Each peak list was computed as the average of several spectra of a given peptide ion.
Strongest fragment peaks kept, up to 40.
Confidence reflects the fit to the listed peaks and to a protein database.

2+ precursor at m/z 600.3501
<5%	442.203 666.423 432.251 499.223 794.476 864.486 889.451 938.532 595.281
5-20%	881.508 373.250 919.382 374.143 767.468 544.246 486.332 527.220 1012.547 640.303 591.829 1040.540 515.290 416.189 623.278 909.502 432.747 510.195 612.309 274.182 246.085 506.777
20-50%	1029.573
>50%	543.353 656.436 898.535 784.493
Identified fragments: y2 +VR 274.182; y3 +V 373.250; y4 +L 486.332; y5 +G 543.353; y6 +L 656.436; y7 +Q 784.493; y8 +N 898.535; y9 +M 1029.573; y9^2+ 515.290; b4 416.189; b5 +Q 544.246; y7-NH3 767.468; y8-NH3 881.508; y9-NH3 1012.547; y9-NH3^2+ 506.777; b5-NH3 527.220; b6-NH3 640.303; prec-NH3^2+ 591.829; MN internal 246.085; MNQ internal 374.143
Likeliest peptide: GIMNQLGLVVR (99%)
PTMs: none
Calculated monoisotopic mass: 1198.6856 Da
Intensity explained: 85%
Bonds covered: 8 of 10

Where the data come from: The sample derives from Zea mays. Precursors were fragmented using CID.